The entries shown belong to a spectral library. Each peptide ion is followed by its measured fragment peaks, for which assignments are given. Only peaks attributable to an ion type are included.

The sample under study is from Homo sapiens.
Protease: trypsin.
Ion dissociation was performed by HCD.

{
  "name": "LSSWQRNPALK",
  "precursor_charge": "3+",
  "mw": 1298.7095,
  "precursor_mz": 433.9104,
  "msms": {"129.1021": [455, "y1-H2O"], "130.0863": [365, "y1-NH3"], "147.1128": [876, "y1"], "159.0910": [153, "W immonium"], "173.1282": [346, "a2"], "201.1233": [176, "b2"], "260.1971": [329, "y2"], "428.2898": [120, "y4"], "506.7918": [77, "y8 2+"], "550.3044": [402, "y9 2+"], "585.3085": [59, "y10-NH3 2+"], "593.8195": [999, "y10 2+"], "1012.5735": [67, "y8"], "1040.5254": [214, "b9"]}
}
Reliability: 99%

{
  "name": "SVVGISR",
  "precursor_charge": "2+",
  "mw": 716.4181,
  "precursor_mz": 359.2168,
  "msms": {"157.0977": [19, "int(VG)"], "158.0926": [19, "y1-NH3"], "159.1134": [879, "a2"], "175.1196": [78, "y1"], "187.1085": [293, "b2"], "245.1252": [77, "y2-NH3"], "262.1515": [45, "y2"], "266.1673": [31, "y5 2+"], "270.1828": [11, "int(VGI)"], "286.1776": [10, "b3"], "375.2359": [66, "y3"], "414.2487": [12, "y4-H2O"], "415.2324": [25, "y4-NH3"], "432.2581": [587, "y4"], "513.3155": [25, "y5-H2O"], "514.3035": [38, "y5-NH3"], "531.3270": [999, "y5"]}
}
Reliability: 99%

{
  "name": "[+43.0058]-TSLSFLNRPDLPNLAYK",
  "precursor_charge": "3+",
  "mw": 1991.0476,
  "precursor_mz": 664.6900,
  "msms": {"145.0611": [51, "b1"], "147.1127": [157, "y1"], "173.1283": [66, "int(SL-CO)"], "201.1228": [63, "int(SL)"], "214.0817": [306, "b2-H2O"], "228.1339": [42, "int(LN)"], "299.1718": [40, "int(NLA)"], "310.1763": [232, "y2"], "325.1875": [44, "int(LPN)"], "327.1662": [124, "b3-H2O"], "345.1761": [51, "b3"], "381.2130": [61, "y3"], "414.1975": [100, "b4-H2O"], "432.2094": [41, "b4"], "650.8543": [126, "y11 2+"], "651.3540": [132, "y11 2+ M+1"], "705.3961": [98, "y6"], "707.3969": [303, "y12 2+"], "780.9306": [440, "y13 2+"], "815.9333": [62, "y14-NH3 2+"], "818.4704": [142, "y7"], "824.4465": [999, "y14 2+"], "880.9854": [166, "y15 2+"], "881.4885": [257, "y15 2+ M+1"], "924.5004": [403, "y16 2+"]}
}
Reliability: 99%

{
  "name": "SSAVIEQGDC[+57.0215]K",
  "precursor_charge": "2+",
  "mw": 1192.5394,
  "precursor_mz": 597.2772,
  "msms": {"84.0814": [69, "K-NH3 immonium"], "86.0969": [398, "L/I immonium"], "129.1022": [128, "y1-H2O"], "143.1180": [148, "int(AV-CO)"], "147.0765": [165, "a2"], "147.1126": [126, "y1"], "157.0610": [142, "b2-H2O"], "171.1121": [111, "int(AV)"], "175.0714": [157, "b2"], "228.0976": [655, "b3-H2O"], "243.1346": [28, "int(IE)"], "246.1083": [684, "b3"], "258.1446": [27, "int(SAV)"], "307.1438": [280, "y2"], "317.1815": [294, "a4"], "327.1643": [63, "b4-H2O"], "345.1762": [394, "b4"], "422.1718": [31, "y3"], "425.1926": [66, "y7 2+"], "458.2598": [77, "b5"], "479.1902": [167, "y4"], "588.7625": [117, "precursor-NH3 2+"], "590.2192": [110, "y5-NH3"], "607.2485": [205, "y5"], "718.2805": [151, "y6-H2O"], "719.2722": [35, "y6-NH3"], "736.2921": [575, "y6"], "849.3762": [999, "y7"], "948.4435": [276, "y8"], "1019.4845": [146, "y9"]}
}
Reliability: 99%